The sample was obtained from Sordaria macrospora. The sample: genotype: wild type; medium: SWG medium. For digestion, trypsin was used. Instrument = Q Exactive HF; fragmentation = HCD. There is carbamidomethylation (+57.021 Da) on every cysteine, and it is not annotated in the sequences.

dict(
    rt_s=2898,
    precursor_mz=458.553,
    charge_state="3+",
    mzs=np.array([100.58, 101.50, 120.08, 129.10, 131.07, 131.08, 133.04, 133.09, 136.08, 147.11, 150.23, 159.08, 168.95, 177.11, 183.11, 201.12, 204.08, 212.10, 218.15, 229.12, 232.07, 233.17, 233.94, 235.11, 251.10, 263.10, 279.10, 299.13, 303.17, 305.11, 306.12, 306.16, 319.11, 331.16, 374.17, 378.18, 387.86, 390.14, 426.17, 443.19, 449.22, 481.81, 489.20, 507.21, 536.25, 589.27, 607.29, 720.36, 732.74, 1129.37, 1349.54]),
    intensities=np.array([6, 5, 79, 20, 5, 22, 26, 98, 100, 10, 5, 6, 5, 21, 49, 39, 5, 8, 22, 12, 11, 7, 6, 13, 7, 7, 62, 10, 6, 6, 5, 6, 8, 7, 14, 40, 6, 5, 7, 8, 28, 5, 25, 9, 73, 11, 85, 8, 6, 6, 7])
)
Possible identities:
  EVYDFLASACAK	very strong
Molecular formula: C61H92N14O20S
Calculated mass: 1372.6333 Da
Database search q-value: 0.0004
From protein: Aconitate hydratase, mitochondrial (SMACR_03518, A0A8S9A201)
Residues: 153-164
Taxon: Sordaria macrospora
Neutral mass: 1372.637 Da
Peak identities: immonium Y (136.08), y6 (607.29), immonium F (120.08), y5 (536.25), internal-YD (279.10), y3 (378.18), a2 (201.12), y4 (449.22), immonium C(cam) (133.04), b4-H2O (489.20), y2 (218.15), internal-AS-CO (131.08), y1-H2O (129.10), b3-H2O (374.17), internal-DF-CO (235.11), b2 (229.12), internal-AC (232.07), y6-H2O (589.27), y1 (147.11), b4 (507.21), internal-SAC (319.11), y7 (720.36), internal-YDF (426.17), internal-DF (263.10), internal-YD-CO (251.10), internal-AS (159.08), internal-AC-CO (204.08), internal-ASAC (390.14)